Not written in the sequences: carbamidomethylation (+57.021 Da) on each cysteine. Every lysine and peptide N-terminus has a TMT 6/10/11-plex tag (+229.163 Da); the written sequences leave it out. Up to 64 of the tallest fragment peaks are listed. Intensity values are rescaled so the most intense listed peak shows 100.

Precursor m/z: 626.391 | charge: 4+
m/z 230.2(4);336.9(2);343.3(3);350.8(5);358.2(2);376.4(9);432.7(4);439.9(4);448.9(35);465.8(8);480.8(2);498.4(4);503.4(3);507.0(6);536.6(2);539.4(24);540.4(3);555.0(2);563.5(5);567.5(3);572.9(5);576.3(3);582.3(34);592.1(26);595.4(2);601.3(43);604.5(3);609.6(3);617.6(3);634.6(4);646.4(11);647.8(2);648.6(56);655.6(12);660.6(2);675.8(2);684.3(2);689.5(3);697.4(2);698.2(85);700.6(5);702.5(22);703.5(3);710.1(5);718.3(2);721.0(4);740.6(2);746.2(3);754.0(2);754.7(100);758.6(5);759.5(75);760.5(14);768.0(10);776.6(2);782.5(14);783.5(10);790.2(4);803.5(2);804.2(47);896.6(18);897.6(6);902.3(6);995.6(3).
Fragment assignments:
| m/z | ion |
|---|---|
| 376.4 | y(1) +K |
| 539.4 | y(2) +Y |
| 702.5 | y(3) +Y |
| 759.5 | y(4) +G |
| 896.6 | y(5) +H |
| 448.9 | y(5)^2+ |
| 995.6 | y(6) +V |
| 604.5 | y(8)^2+ +VL |
| 902.3 | y(14)^2+ |
| 343.3 | b(1) +L |
| 700.6 | b(2) +K |
| 350.8 | b(2)^2+ |
| 592.1 | b(7)^2+ |
| 648.6 | b(8)^2+ +I |
| 698.2 | b(9)^2+ +V |
| 754.7 | b(10)^2+ +L |
| 804.2 | b(11)^2+ +V |
| 582.3 | b(12)^3+ +H |
| 601.3 | b(13)^3+ +G |
| 655.6 | b(14)^3+ +Y |
| 540.4 | y(2) iso1 |
| 703.5 | y(3) iso1 |
| 760.5 | y(4) iso1 |
| 897.6 | y(5) iso1 |
Sequence: LKPTNLGIVLVHGYYK (99%)
Modified residues: only the fixed ones | Elemental formula: C111[13C]12H199N24[15N]3O27 | Calculated mass: 2501.5342 Da | Intensity explained: 80% | Bond coverage: 11 of 15 | From protein: DNA topoisomerase 3-beta-1 (TOP3B, O95985) | Location: 535-550 | Precursor neutral mass: 2501.535 Da | Stretches of unproven order: P3-G7

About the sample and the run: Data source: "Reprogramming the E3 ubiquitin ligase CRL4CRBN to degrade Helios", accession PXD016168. In terms of species, the sample is from Homo sapiens. Conditions of this sample: run type: fraction series; strain: Jurkat; material: cells; health: T-cell acute lymphoblastic leukemia cell line; time: 4 hours; tmt channels: vehicle (DMSO) x3, ALV1 1 µM, ALV2 1 µM; fraction: 20. Enzymatic digestion was performed using trypsin. These are CID spectra acquired on Orbitrap Fusion Lumos. Expect fragment mass errors of up to 0.5 m/z.